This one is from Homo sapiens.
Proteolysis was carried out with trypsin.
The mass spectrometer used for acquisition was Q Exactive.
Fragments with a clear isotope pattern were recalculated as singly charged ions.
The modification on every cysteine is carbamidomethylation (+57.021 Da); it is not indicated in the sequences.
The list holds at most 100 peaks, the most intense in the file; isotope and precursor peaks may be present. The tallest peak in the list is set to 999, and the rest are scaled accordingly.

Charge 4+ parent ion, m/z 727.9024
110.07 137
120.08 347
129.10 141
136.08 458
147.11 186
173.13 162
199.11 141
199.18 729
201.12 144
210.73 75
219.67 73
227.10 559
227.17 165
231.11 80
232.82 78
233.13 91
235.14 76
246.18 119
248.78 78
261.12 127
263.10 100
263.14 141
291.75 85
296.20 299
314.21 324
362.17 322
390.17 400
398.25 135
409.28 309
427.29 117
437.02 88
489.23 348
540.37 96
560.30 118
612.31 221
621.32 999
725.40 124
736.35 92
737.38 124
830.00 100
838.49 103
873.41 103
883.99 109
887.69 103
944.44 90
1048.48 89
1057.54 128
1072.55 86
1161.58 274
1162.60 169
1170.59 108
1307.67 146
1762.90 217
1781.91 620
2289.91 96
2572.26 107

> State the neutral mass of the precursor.
That works out to 2907.580 Da: (m/z − 1.00728) × 4.

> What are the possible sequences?
LLSLLPEYVVPYTIHLLAHDPDYVK, probability 99%

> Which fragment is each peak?
110.07 is Imm-H; 129.10 is y1-H2O; 136.08 is Imm-Y; 147.11 is y1; 173.13 is LS-CO internal; 199.11 is PE-CO internal; 199.18 is a2; 201.12 is LS internal; 227.10 is PE internal; 227.17 is b2; 233.13 is PY-CO internal; 235.14 is YV-CO internal; 246.18 is y2; 261.12 is PY internal; 263.14 is YV internal; 296.20 is b3-H2O; 314.21 is b3; 362.17 is PYT internal; 390.17 is PEY internal; 409.28 is b4-H2O; 427.29 is b4; 489.23 is PEYV internal; 540.37 is b5; 612.31 is PYTIH internal; 621.32 is y5; 736.35 is y6; 873.41 is y7; 944.44 is y8; 1057.54 is y9; 1170.59 is y10; 1307.67 is y11; 1781.91 is y15

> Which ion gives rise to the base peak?
Ion: y5. m/z: 621.32. Corresponds to the last 5 residues (PDYVK), charge 1+.

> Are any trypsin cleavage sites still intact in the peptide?
None present.

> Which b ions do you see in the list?
b2, b3, b4 and b5.